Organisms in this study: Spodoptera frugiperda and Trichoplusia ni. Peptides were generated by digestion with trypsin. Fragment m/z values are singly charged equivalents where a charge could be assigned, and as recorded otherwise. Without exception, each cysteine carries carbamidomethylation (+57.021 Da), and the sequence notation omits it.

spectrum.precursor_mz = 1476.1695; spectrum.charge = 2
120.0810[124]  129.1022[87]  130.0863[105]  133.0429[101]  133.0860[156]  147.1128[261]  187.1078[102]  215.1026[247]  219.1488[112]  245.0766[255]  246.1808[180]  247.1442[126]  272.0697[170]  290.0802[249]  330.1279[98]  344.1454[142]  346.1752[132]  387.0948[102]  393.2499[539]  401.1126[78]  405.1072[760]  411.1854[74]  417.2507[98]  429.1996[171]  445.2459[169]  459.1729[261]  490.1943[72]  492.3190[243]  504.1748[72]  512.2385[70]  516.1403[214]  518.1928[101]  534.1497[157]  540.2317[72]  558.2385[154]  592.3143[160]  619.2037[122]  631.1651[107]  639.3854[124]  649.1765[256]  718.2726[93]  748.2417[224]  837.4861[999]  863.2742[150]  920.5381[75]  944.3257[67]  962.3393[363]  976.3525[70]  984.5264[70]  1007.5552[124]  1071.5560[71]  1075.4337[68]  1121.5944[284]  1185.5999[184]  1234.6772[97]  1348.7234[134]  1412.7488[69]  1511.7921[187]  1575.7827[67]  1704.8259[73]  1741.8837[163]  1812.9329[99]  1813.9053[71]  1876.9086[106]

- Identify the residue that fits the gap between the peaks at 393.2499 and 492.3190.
  Here the gap is 99.0691, a match for valine (V) with its residue mass of 99.0684.

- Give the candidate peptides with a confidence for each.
  VDVDECEDIATEYNINSM(+15.99)PTFVFVK
How sure: 99%

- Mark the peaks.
  147.1128: y1 +K, 246.1808: y2 +V, 393.2499: y3 +F, 492.3190: y4 +V, 639.3854: y5 +F, 837.4861: y7 +PT, 984.5264: y8 +M(+15.99), 1071.5560: y9 +S, 1185.5999: y10 +N, 1575.7827: y13 +YNI, 1704.8259: y14 +E, 1876.9086: y16 +AT, 215.1026: b2 +VD, 429.1996: b4 +VD, 558.2385: b5 +E, 718.2726: b6 +C, 962.3393: b8 +ED, 1075.4337: b9 +I, 129.1022: y1-H2O, 130.0863: y1-NH3, 1007.5552: y9-CH4SO, 1121.5944: y10-CH4SO, 1234.6772: y11-CH4SO, 1348.7234: y12-CH4SO, 1511.7921: y13-CH4SO, 1741.8837: y15-CH4SO, 411.1854: b4-H2O, 540.2317: b5-H2O, 944.3257: b8-H2O, 187.1078: a2, 219.1488: internal-FV-CO, 245.0766: internal-DE, 247.1442: internal-FV, 272.0697: internal-EC-H2O, 290.0802: internal-EC, 330.1279: internal-DVD, 344.1454: internal-VDE, 346.1752: internal-PTF, 387.0948: internal-DEC-H2O, 405.1072: internal-DEC, 445.2459: internal-PTFV, 459.1729: internal-DVDE, 504.1748: internal-VDEC, 518.1928: internal-CEDI, 534.1497: internal-DECE, 592.3143: internal-PTFVF, 120.0810: immonium F, 133.0429: immonium C(cam)

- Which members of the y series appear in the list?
  y1, y2, y3, y4, y5, y7, y8, y9, y10, y13, y14 and y16.

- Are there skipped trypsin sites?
  Missed sites: 0.